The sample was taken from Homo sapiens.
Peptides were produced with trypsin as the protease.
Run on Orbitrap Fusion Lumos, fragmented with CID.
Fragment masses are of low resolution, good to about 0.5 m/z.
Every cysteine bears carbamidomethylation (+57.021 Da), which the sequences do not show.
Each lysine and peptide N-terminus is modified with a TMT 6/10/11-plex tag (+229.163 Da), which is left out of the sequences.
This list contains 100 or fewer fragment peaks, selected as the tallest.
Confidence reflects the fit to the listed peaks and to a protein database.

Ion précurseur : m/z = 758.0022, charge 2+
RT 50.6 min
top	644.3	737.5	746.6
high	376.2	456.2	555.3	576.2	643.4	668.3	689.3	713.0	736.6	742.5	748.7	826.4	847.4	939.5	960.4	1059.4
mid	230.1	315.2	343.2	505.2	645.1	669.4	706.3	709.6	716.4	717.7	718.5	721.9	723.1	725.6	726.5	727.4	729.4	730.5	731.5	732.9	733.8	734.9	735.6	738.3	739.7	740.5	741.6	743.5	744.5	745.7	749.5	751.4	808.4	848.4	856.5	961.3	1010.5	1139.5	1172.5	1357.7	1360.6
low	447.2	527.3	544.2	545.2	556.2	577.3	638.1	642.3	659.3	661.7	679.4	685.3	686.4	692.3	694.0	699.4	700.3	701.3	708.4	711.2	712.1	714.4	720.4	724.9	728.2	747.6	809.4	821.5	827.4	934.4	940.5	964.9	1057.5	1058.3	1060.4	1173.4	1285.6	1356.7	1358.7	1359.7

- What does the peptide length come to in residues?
  Residue count: 10.

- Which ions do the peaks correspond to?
    315.2 a1
  343.2 b1
  376.2 y1
  456.2 b2
  505.2 y2
  527.3 a3
  555.3 b3
  556.2 b3 13C
  576.2 y3
  577.3 y3 13C
  668.3 b4
  669.4 b4 13C
  689.3 y4
  727.4 a5
  737.5 b5-H2O
  748.7 p-H2O²⁺
  808.4 b6-H2O
  826.4 b6
  827.4 b6 13C
  847.4 y6
  848.4 y6 13C
  939.5 b7
  940.5 b7 13C
  960.4 y7
  961.3 y7 13C
  1010.5 b8
  1059.4 y8
  1060.4 y8 13C
  1139.5 b9
  1172.5 y9
  1173.4 y9 13C

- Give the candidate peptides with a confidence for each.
  LLVLSALAEK [very strong]

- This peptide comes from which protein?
  tRNA (guanosine(18)-2'-O)-methyltransferase TARBP1 (TARBP1, Q13395), residues 230 to 239.

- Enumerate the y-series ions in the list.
  y1, y2, y3, y4, y6, y7, y8 and y9.

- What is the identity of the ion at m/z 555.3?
  Identity of m/z 555.3: b3 - the first 3 residues (LLV), charge 1+.